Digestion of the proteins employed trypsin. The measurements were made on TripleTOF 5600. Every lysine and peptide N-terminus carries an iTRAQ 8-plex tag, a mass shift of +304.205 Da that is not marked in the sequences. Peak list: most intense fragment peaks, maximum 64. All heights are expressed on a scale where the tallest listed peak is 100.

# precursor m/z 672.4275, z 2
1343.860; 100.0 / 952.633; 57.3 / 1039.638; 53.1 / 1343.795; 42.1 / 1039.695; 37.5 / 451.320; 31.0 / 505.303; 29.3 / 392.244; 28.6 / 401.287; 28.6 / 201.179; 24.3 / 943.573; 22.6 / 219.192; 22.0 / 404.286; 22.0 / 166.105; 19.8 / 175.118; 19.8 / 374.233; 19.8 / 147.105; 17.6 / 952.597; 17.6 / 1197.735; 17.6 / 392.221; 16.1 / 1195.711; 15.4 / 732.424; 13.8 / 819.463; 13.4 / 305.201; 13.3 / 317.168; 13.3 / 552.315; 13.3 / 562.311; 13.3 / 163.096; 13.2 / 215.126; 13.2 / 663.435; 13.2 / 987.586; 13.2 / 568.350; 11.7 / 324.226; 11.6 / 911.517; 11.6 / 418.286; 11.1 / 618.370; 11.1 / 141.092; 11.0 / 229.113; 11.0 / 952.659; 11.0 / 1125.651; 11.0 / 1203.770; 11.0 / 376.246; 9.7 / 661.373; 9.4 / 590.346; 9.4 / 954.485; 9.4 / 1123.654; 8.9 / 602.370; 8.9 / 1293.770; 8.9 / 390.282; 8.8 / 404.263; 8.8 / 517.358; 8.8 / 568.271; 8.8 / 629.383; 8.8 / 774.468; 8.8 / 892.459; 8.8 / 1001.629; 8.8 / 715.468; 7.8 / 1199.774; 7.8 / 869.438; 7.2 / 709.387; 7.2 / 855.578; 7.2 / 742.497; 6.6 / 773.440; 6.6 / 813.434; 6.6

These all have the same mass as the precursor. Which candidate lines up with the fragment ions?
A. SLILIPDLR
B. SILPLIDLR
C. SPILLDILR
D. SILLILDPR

C, that is, SPILLDILR. Match counts for b and y ions: 3 for A, 4 for B, 8 for C and 3 for D.

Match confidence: 0.99
Fragment assignments:
mz,ion
175.118,y1
392.244,b1
401.287,y3
602.370,b3
663.435,prec-H2O++
715.468,b4
855.578,y7
943.573,b6
952.633,y8
1343.860,prec